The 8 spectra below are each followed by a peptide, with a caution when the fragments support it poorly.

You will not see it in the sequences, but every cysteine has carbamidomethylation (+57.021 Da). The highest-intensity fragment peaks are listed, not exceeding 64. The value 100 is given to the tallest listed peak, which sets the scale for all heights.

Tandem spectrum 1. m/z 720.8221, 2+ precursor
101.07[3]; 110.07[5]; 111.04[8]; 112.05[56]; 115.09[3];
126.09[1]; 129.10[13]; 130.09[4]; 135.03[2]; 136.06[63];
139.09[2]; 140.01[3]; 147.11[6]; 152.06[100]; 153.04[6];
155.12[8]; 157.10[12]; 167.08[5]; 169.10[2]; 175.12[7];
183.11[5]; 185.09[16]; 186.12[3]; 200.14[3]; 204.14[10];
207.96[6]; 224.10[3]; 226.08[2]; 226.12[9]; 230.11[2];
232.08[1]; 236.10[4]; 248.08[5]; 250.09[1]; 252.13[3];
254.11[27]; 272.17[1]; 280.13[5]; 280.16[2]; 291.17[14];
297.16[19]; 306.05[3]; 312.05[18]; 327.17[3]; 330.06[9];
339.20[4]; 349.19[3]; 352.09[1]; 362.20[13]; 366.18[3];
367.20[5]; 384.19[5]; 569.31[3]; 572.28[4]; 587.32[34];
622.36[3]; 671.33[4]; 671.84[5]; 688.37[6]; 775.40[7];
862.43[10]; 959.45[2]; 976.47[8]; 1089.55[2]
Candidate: SPS(+79.97)LNSSTPQASGK
Certainty: 65%
Competing matches: S(+79.97)PSLNSSTPQASGK (35%)
The site of the modification is ambiguous.
Marked peaks for the leading candidate:
101.07[3] = Q immonium; 110.07[5] = ?; 111.04[8] = ?; 112.05[56] = ?; 115.09[3] = ?;
126.09[1] = ?; 129.10[13] = y1-H2O; 130.09[4] = y1-NH3; 135.03[2] = ?; 136.06[63] = ?;
139.09[2] = ?; 140.01[3] = ?; 147.11[6] = y1; 152.06[100] = ?; 153.04[6] = ?;
155.12[8] = ?; 157.10[12] = a2; 167.08[5] = b2-H2O; 169.10[2] = ?; 175.12[7] = ?;
183.11[5] = ?; 185.09[16] = b2; 186.12[3] = y2-H2O; 200.14[3] = ?; 204.14[10] = y2;
207.96[6] = ?; 224.10[3] = ?; 226.08[2] = ?; 226.12[9] = ?; 230.11[2] = ?;
232.08[1] = ?; 236.10[4] = ?; 248.08[5] = ?; 250.09[1] = ?; 252.13[3] = ?;
254.11[27] = b3-H3PO4; 272.17[1] = ?; 280.13[5] = ?; 280.16[2] = ?; 291.17[14] = y3;
297.16[19] = internal-PQA; 306.05[3] = ?; 312.05[18] = ?; 327.17[3] = internal-TPQ; 330.06[9] = ?;
339.20[4] = ?; 349.19[3] = ?; 352.09[1] = b3; 362.20[13] = y4; 366.18[3] = ?;
367.20[5] = ?; 384.19[5] = internal-PQAS; 569.31[3] = y6-H2O; 572.28[4] = ?; 587.32[34] = y6;
622.36[3] = ?; 671.33[4] = ?; 671.84[5] = precursor-H3PO4²⁺; 688.37[6] = ?; 775.40[7] = y8;
862.43[10] = y9; 959.45[2] = y10-NH3; 976.47[8] = y10; 1089.55[2] = y11

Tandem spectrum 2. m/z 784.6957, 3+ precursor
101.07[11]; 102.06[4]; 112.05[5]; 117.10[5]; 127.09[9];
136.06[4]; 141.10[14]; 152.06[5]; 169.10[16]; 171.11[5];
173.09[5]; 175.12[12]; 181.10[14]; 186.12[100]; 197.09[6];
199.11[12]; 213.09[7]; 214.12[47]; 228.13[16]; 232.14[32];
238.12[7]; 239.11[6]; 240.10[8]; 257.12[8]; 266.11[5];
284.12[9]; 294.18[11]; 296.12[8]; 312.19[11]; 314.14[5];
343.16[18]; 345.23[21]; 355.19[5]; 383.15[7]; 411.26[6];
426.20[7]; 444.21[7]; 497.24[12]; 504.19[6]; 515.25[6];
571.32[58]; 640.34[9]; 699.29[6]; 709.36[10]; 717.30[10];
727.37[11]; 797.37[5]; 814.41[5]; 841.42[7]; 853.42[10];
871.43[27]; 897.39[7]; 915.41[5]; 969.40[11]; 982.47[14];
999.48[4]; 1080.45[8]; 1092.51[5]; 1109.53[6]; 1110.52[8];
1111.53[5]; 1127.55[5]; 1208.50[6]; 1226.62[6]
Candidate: NVETASDPTIVQQGSSS(+79.97)PELGR
Certainty: 95%
Competing matches: none
Calculated monoisotopic mass: 2351.0642 Da; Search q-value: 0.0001
Marked peaks:
101.07[11] = Q immonium; 102.06[4] = E immonium; 112.05[5] = ?; 117.10[5] = ?; 127.09[9] = ?;
136.06[4] = ?; 141.10[14] = ?; 152.06[5] = ?; 169.10[16] = ?; 171.11[5] = internal-LG;
173.09[5] = internal-TA; 175.12[12] = y1; 181.10[14] = internal-PT-H2O; 186.12[100] = a2; 197.09[6] = b2-NH3;
199.11[12] = internal-PT; 213.09[7] = internal-DP; 214.12[47] = b2; 228.13[16] = internal-VQ; 232.14[32] = y2;
238.12[7] = ?; 239.11[6] = ?; 240.10[8] = ?; 257.12[8] = internal-QQ; 266.11[5] = ?;
284.12[9] = ?; 294.18[11] = internal-PTI-H2O; 296.12[8] = internal-DPT-H2O; 312.19[11] = internal-PTI; 314.14[5] = internal-DPT;
343.16[18] = b3; 345.23[21] = y3; 355.19[5] = ?; 383.15[7] = ?; 411.26[6] = internal-PTIV;
426.20[7] = b4-H2O; 444.21[7] = b4; 497.24[12] = b5-H2O; 504.19[6] = ?; 515.25[6] = b5;
571.32[58] = y5; 640.34[9] = y6-H3PO4; 699.29[6] = b7-H2O; 709.36[10] = ?; 717.30[10] = b7;
727.37[11] = y7-H3PO4; 797.37[5] = ?; 814.41[5] = y8-H3PO4; 841.42[7] = ?; 853.42[10] = ?;
871.43[27] = y9-H3PO4; 897.39[7] = b9-H2O; 915.41[5] = b9; 969.40[11] = y9; 982.47[14] = ?;
999.48[4] = y10-H3PO4; 1080.45[8] = ?; 1092.51[5] = ?; 1109.53[6] = ?; 1110.52[8] = ?;
1111.53[5] = ?; 1127.55[5] = b11; 1208.50[6] = y11-NH3; 1226.62[6] = y12-H3PO4

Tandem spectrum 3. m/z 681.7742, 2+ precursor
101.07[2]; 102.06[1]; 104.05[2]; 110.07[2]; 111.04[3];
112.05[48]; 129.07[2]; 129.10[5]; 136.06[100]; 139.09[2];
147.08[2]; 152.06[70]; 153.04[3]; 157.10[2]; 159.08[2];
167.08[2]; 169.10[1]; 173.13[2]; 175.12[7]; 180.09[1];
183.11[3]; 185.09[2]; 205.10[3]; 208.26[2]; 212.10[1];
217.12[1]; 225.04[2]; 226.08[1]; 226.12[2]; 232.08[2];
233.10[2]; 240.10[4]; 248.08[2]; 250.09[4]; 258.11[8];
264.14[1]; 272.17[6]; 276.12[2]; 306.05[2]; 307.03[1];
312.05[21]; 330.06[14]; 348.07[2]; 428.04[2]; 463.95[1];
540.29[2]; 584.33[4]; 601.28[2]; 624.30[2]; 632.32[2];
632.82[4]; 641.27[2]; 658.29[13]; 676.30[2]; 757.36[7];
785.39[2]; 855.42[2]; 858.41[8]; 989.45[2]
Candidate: SSTMTVGS(+79.97)NNER
Certainty: 75%
Competing matches: SSTMT(+79.97)VGSNNER (15%)
The site of the modification is ambiguous.
Marked peaks for the leading candidate:
101.07[2] = ?; 102.06[1] = E immonium; 104.05[2] = M immonium; 110.07[2] = ?; 111.04[3] = ?;
112.05[48] = ?; 129.07[2] = ?; 129.10[5] = ?; 136.06[100] = ?; 139.09[2] = ?;
147.08[2] = a2; 152.06[70] = ?; 153.04[3] = ?; 157.10[2] = ?; 159.08[2] = ?;
167.08[2] = ?; 169.10[1] = ?; 173.13[2] = ?; 175.12[7] = y1; 180.09[1] = ?;
183.11[3] = ?; 185.09[2] = ?; 205.10[3] = ?; 208.26[2] = ?; 212.10[1] = ?;
217.12[1] = ?; 225.04[2] = ?; 226.08[1] = ?; 226.12[2] = ?; 232.08[2] = ?;
233.10[2] = ?; 240.10[4] = ?; 248.08[2] = ?; 250.09[4] = ?; 258.11[8] = b3-H2O;
264.14[1] = ?; 272.17[6] = ?; 276.12[2] = b3; 306.05[2] = ?; 307.03[1] = ?;
312.05[21] = ?; 330.06[14] = ?; 348.07[2] = ?; 428.04[2] = ?; 463.95[1] = ?;
540.29[2] = ?; 584.33[4] = ?; 601.28[2] = ?; 624.30[2] = ?; 632.32[2] = ?;
632.82[4] = ?; 641.27[2] = ?; 658.29[13] = y6-H3PO4; 676.30[2] = ?; 757.36[7] = y7-H3PO4;
785.39[2] = ?; 855.42[2] = ?; 858.41[8] = y8-H3PO4; 989.45[2] = y9-H3PO4

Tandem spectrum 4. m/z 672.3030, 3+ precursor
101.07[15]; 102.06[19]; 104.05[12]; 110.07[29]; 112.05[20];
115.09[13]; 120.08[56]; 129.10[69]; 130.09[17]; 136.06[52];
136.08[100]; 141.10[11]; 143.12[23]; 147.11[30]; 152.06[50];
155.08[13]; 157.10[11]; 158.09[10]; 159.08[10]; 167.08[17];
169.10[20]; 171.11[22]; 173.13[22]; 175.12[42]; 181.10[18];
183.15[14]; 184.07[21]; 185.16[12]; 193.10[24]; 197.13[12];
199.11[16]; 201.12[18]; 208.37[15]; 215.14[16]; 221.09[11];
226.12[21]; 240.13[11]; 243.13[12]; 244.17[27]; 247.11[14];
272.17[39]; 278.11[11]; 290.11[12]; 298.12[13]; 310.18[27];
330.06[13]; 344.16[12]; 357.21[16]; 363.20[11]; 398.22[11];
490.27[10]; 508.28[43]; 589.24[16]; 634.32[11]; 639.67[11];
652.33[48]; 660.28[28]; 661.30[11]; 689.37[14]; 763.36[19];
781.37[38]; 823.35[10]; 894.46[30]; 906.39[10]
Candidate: GYS(+79.97)PMAAYTVIEGSPTYK
Certainty: 95%
Competing matches: none
Calculated monoisotopic mass: 2013.8795 Da
Marked peaks:
101.07[15] = ?; 102.06[19] = E immonium; 104.05[12] = M immonium; 110.07[29] = ?; 112.05[20] = ?;
115.09[13] = ?; 120.08[56] = ?; 129.10[69] = y1-H2O; 130.09[17] = y1-NH3; 136.06[52] = ?;
136.08[100] = Y immonium; 141.10[11] = ?; 143.12[23] = ?; 147.11[30] = y1; 152.06[50] = ?;
155.08[13] = ?; 157.10[11] = ?; 158.09[10] = ?; 159.08[10] = ?; 167.08[17] = ?;
169.10[20] = ?; 171.11[22] = ?; 173.13[22] = ?; 175.12[42] = ?; 181.10[18] = ?;
183.15[14] = ?; 184.07[21] = ?; 185.16[12] = ?; 193.10[24] = a2; 197.13[12] = ?;
199.11[16] = ?; 201.12[18] = ?; 208.37[15] = ?; 215.14[16] = ?; 221.09[11] = b2;
226.12[21] = ?; 240.13[11] = ?; 243.13[12] = ?; 244.17[27] = ?; 247.11[14] = ?;
272.17[39] = ?; 278.11[11] = ?; 290.11[12] = b3-H3PO4; 298.12[13] = ?; 310.18[27] = y2;
330.06[13] = ?; 344.16[12] = ?; 357.21[16] = ?; 363.20[11] = ?; 398.22[11] = ?;
490.27[10] = y4-H2O; 508.28[43] = y4; 589.24[16] = b6-H3PO4; 634.32[11] = y6-H2O; 639.67[11] = ?;
652.33[48] = y6; 660.28[28] = b7-H3PO4; 661.30[11] = ?; 689.37[14] = ?; 763.36[19] = y7-H2O;
781.37[38] = y7; 823.35[10] = b8-H3PO4; 894.46[30] = y8; 906.39[10] = ?

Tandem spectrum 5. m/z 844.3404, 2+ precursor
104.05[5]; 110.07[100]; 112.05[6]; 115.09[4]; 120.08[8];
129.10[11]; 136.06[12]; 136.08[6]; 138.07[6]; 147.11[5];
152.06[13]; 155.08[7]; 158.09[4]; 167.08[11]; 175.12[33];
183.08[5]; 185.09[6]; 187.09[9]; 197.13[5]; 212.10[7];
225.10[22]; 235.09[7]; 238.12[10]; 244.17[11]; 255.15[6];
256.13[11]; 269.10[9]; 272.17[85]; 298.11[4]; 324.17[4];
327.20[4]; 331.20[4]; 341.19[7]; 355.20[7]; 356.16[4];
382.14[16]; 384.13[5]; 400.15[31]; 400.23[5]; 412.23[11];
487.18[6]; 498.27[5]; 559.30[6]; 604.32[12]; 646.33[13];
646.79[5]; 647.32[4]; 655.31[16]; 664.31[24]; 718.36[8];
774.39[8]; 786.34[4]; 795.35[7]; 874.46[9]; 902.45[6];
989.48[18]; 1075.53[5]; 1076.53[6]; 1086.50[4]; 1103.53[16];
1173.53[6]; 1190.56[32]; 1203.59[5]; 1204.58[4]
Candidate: MMHSNSQQSFAS(+79.97)PR
Certainty: 99%
Competing matches: none
Calculated monoisotopic mass: 1686.6644 Da
Marked peaks:
104.05[5] = M immonium; 110.07[100] = H immonium; 112.05[6] = ?; 115.09[4] = ?; 120.08[8] = F immonium;
129.10[11] = ?; 136.06[12] = ?; 136.08[6] = ?; 138.07[6] = ?; 147.11[5] = ?;
152.06[13] = ?; 155.08[7] = ?; 158.09[4] = y1-NH3; 167.08[11] = ?; 175.12[33] = y1;
183.08[5] = ?; 185.09[6] = ?; 187.09[9] = ?; 197.13[5] = ?; 212.10[7] = ?;
225.10[22] = internal-HS; 235.09[7] = a2; 238.12[10] = ?; 244.17[11] = ?; 255.15[6] = y2-NH3;
256.13[11] = ?; 269.10[9] = ?; 272.17[85] = y2; 298.11[4] = ?; 324.17[4] = ?;
327.20[4] = ?; 331.20[4] = ?; 341.19[7] = y3-H3PO4; 355.20[7] = ?; 356.16[4] = ?;
382.14[16] = b3-H2O; 384.13[5] = ?; 400.15[31] = b3; 400.23[5] = ?; 412.23[11] = y4-H3PO4;
487.18[6] = b4; 498.27[5] = ?; 559.30[6] = y5-H3PO4; 604.32[12] = ?; 646.33[13] = y6-H3PO4;
646.79[5] = ?; 647.32[4] = ?; 655.31[16] = ?; 664.31[24] = y12-H3PO4²⁺; 718.36[8] = ?;
774.39[8] = y7-H3PO4; 786.34[4] = ?; 795.35[7] = precursor-H3PO4²⁺; 874.46[9] = ?; 902.45[6] = y8-H3PO4;
989.48[18] = y9-H3PO4; 1075.53[5] = ?; 1076.53[6] = ?; 1086.50[4] = ?; 1103.53[16] = y10-H3PO4;
1173.53[6] = ?; 1190.56[32] = y11-H3PO4; 1203.59[5] = ?; 1204.58[4] = ?

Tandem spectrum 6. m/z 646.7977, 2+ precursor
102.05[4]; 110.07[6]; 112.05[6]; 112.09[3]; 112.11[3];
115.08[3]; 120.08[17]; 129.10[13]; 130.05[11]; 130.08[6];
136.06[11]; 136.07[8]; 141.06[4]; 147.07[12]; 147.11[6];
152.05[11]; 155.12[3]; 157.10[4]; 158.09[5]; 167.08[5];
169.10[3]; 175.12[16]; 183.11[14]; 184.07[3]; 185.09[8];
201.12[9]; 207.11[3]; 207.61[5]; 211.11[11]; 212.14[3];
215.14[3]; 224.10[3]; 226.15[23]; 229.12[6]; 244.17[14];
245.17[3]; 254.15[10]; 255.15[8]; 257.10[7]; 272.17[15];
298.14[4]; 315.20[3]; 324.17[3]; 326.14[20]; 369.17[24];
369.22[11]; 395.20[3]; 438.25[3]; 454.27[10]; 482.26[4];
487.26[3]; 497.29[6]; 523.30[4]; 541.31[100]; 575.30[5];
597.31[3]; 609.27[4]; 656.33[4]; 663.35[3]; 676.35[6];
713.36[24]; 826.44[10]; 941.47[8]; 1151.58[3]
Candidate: AS(+79.97)LDIGDPATPR
Certainty: 99%
Competing matches: none
Calculated monoisotopic mass: 1291.5809 Da; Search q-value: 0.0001
Marked peaks:
102.05[4] = ?; 110.07[6] = ?; 112.05[6] = ?; 112.09[3] = R-NH3 immonium; 112.11[3] = ?;
115.08[3] = ?; 120.08[17] = ?; 129.10[13] = ?; 130.05[11] = ?; 130.08[6] = ?;
136.06[11] = ?; 136.07[8] = ?; 141.06[4] = b2-H3PO4; 147.07[12] = ?; 147.11[6] = ?;
152.05[11] = ?; 155.12[3] = ?; 157.10[4] = ?; 158.09[5] = y1-NH3; 167.08[5] = ?;
169.10[3] = ?; 175.12[16] = y1; 183.11[14] = ?; 184.07[3] = ?; 185.09[8] = ?;
201.12[9] = internal-LD-CO; 207.11[3] = ?; 207.61[5] = ?; 211.11[11] = ?; 212.14[3] = ?;
215.14[3] = ?; 224.10[3] = ?; 226.15[23] = ?; 229.12[6] = internal-LD; 244.17[14] = ?;
245.17[3] = ?; 254.15[10] = b3-H3PO4; 255.15[8] = y2-NH3; 257.10[7] = ?; 272.17[15] = y2;
298.14[4] = ?; 315.20[3] = ?; 324.17[3] = ?; 326.14[20] = ?; 369.17[24] = b4-H3PO4;
369.22[11] = ?; 395.20[3] = ?; 438.25[3] = ?; 454.27[10] = ?; 482.26[4] = b5-H3PO4;
487.26[3] = ?; 497.29[6] = ?; 523.30[4] = y5-H2O; 541.31[100] = y5; 575.30[5] = ?;
597.31[3] = ?; 609.27[4] = ?; 656.33[4] = y6; 663.35[3] = ?; 676.35[6] = ?;
713.36[24] = y7; 826.44[10] = y8; 941.47[8] = y9; 1151.58[3] = ?

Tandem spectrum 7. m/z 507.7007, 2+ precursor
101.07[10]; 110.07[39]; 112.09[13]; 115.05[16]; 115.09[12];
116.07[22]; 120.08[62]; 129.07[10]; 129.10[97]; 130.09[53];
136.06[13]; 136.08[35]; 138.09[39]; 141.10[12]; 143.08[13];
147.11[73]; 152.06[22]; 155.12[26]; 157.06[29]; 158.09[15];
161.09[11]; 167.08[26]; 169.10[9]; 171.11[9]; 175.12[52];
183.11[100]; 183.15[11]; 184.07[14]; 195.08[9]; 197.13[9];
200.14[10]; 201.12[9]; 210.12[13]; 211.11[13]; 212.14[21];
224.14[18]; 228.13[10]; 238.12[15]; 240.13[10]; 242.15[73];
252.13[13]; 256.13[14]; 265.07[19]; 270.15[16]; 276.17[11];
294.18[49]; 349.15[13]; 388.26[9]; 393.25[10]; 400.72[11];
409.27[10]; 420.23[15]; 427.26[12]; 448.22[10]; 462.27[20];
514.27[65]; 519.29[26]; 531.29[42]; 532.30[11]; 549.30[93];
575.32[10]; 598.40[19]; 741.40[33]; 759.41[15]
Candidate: SS(+79.97)ISS(+79.97)VFK
Certainty: 50%
Competing matches: S(+79.97)SISS(+79.97)VFK (30%); SS(+79.97)IS(+79.97)SVFK (10%); S(+79.97)SIS(+79.97)SVFK (5%)
The site of the modification is ambiguous.
Marked peaks for the leading candidate:
101.07[10] = ?; 110.07[39] = ?; 112.09[13] = ?; 115.05[16] = ?; 115.09[12] = ?;
116.07[22] = ?; 120.08[62] = F immonium; 129.07[10] = ?; 129.10[97] = y1-H2O; 130.09[53] = y1-NH3;
136.06[13] = ?; 136.08[35] = ?; 138.09[39] = ?; 141.10[12] = ?; 143.08[13] = ?;
147.11[73] = y1; 152.06[22] = ?; 155.12[26] = ?; 157.06[29] = b2-H3PO4; 158.09[15] = ?;
161.09[11] = ?; 167.08[26] = ?; 169.10[9] = ?; 171.11[9] = ?; 175.12[52] = ?;
183.11[100] = ?; 183.15[11] = ?; 184.07[14] = ?; 195.08[9] = ?; 197.13[9] = ?;
200.14[10] = ?; 201.12[9] = ?; 210.12[13] = ?; 211.11[13] = ?; 212.14[21] = ?;
224.14[18] = ?; 228.13[10] = ?; 238.12[15] = ?; 240.13[10] = ?; 242.15[73] = ?;
252.13[13] = ?; 256.13[14] = ?; 265.07[19] = ?; 270.15[16] = b3-H3PO4; 276.17[11] = y2-H2O;
294.18[49] = y2; 349.15[13] = ?; 388.26[9] = ?; 393.25[10] = y3; 400.72[11] = ?;
409.27[10] = ?; 420.23[15] = ?; 427.26[12] = ?; 448.22[10] = ?; 462.27[20] = y4-H3PO4;
514.27[65] = ?; 519.29[26] = ?; 531.29[42] = ?; 532.30[11] = ?; 549.30[93] = y5-H3PO4;
575.32[10] = ?; 598.40[19] = ?; 741.40[33] = ?; 759.41[15] = ?

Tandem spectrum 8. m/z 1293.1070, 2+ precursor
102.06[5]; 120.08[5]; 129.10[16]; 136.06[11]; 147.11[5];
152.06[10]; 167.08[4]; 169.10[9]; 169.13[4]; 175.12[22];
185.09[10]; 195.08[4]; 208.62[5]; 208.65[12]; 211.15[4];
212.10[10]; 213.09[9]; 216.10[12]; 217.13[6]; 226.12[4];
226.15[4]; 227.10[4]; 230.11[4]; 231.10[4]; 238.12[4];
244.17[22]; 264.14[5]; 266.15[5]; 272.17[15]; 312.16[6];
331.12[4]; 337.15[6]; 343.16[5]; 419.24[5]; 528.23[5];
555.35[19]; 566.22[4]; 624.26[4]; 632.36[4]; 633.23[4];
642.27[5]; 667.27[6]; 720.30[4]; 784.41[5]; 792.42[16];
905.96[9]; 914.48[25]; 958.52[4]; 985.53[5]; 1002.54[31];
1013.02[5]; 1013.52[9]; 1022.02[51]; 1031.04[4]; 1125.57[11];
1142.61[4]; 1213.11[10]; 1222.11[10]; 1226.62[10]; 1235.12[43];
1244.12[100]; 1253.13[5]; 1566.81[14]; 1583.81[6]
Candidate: ETVDTNPFPSSAVAS(+79.97)PTTAGRFPR
Certainty: 85%
Competing matches: none
Calculated monoisotopic mass: 2584.1959 Da
Marked peaks:
102.06[5] = a1; 120.08[5] = F immonium; 129.10[16] = ?; 136.06[11] = ?; 147.11[5] = ?;
152.06[10] = ?; 167.08[4] = internal-PS-H2O; 169.10[9] = ?; 169.13[4] = ?; 175.12[22] = y1;
185.09[10] = internal-PS; 195.08[4] = ?; 208.62[5] = ?; 208.65[12] = ?; 211.15[4] = ?;
212.10[10] = internal-NP; 213.09[9] = b2-H2O; 216.10[12] = internal-TN; 217.13[6] = ?; 226.12[4] = ?;
226.15[4] = ?; 227.10[4] = ?; 230.11[4] = internal-TAG; 231.10[4] = b2; 238.12[4] = ?;
244.17[22] = ?; 264.14[5] = ?; 266.15[5] = ?; 272.17[15] = y2; 312.16[6] = b3-H2O;
331.12[4] = internal-DTN; 337.15[6] = ?; 343.16[5] = internal-PSSA; 419.24[5] = y3; 528.23[5] = b5-H2O;
555.35[19] = ?; 566.22[4] = ?; 624.26[4] = ?; 632.36[4] = y5; 633.23[4] = ?;
642.27[5] = b6-H2O; 667.27[6] = ?; 720.30[4] = ?; 784.41[5] = ?; 792.42[16] = y16-H3PO4²⁺;
905.96[9] = ?; 914.48[25] = y18-H3PO4²⁺; 958.52[4] = ?; 985.53[5] = y9-NH3; 1002.54[31] = y9;
1013.02[5] = ?; 1013.52[9] = ?; 1022.02[51] = y20-H3PO4²⁺; 1031.04[4] = ?; 1125.57[11] = ?;
1142.61[4] = y11-H3PO4; 1213.11[10] = ?; 1222.11[10] = ?; 1226.62[10] = ?; 1235.12[43] = ?;
1244.12[100] = precursor-H3PO4²⁺; 1253.13[5] = ?; 1566.81[14] = ?; 1583.81[6] = y16-H3PO4

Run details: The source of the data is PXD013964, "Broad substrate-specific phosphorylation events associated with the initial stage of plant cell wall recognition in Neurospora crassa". Source organism: Neurospora crassa. Cleaved with trypsin. Note that the instrument was Q Exactive.